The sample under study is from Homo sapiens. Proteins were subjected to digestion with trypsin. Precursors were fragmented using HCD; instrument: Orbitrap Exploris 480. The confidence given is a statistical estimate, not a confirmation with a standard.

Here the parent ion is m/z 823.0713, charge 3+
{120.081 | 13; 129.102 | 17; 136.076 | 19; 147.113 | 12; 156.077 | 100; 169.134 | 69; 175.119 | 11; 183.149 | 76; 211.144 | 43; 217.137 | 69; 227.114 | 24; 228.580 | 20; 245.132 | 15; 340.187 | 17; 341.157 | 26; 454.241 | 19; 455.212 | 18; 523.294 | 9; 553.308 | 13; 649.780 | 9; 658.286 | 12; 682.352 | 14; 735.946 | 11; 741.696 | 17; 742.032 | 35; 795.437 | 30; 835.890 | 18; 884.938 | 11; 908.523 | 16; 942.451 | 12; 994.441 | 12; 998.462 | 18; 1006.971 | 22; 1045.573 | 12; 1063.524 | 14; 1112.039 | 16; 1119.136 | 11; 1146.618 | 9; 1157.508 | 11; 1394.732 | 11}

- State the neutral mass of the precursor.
  Result 2466.192 Da; calc: (m/z − 1.00728) × 3.

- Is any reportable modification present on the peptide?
  No modifications to list.

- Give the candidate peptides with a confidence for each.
  IMPLEDMNEFTTHILEVINAH (confidence 99%)

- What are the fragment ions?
  imm. F (120.081), y1 (156.077), internal-PL-CO (183.149), internal-PL (211.144), a2 (217.137), y2 (227.114), b2 (245.132), internal-PLE (340.187), y3 (341.157), y4 (454.241), internal-PLED (455.212), y9++ (523.294), y5 (553.308), y6 (682.352), y19+++ (741.696), y19+++ isotope (742.032), y7 (795.437), y15++ (884.938), y8 (908.523), y16++ (942.451), y17++ (1006.971), y9 (1045.573), y18++ (1063.524), y19++ (1112.039), y10 (1146.618), y12 (1394.732)